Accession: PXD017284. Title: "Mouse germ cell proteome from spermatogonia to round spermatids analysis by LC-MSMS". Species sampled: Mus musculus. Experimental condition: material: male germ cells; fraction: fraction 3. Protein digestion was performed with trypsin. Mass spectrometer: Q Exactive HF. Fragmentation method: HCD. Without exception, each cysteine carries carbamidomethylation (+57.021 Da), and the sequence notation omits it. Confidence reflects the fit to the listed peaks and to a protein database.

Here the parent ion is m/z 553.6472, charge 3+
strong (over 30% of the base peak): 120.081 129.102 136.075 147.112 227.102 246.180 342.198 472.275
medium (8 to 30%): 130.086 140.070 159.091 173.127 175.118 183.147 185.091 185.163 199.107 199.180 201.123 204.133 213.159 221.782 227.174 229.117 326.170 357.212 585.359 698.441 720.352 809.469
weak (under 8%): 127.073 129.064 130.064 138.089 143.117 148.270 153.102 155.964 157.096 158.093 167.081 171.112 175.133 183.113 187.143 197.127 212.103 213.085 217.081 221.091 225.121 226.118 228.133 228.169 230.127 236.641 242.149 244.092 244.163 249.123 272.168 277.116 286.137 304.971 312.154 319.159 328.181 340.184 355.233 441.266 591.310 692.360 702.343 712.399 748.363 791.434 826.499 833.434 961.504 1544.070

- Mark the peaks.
  147.112 is y1 +K, 246.180 is y2 +V, 472.275 is y4 +PE, 236.641 is y4++, 585.359 is y5 +L, 698.441 is y6 +I, 826.499 is y7 +Q, 228.169 is b2 +VK, 357.212 is b3 +E, 720.352 is b6 +FES, 833.434 is b7 +L, 961.504 is b8 +Q, 129.102 is y1-H2O, 130.086 is y1-NH3, 809.469 is y7-NH3, 340.184 is b3-NH3, 702.343 is b6-H2O, 692.360 is a6, 326.170 is internal-PEV, 355.233 is internal-LQI, 120.081 is immonium F

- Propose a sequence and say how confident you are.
  VKEFESLQILPEVK
Est. probability: 0.99
Not ruled out: none close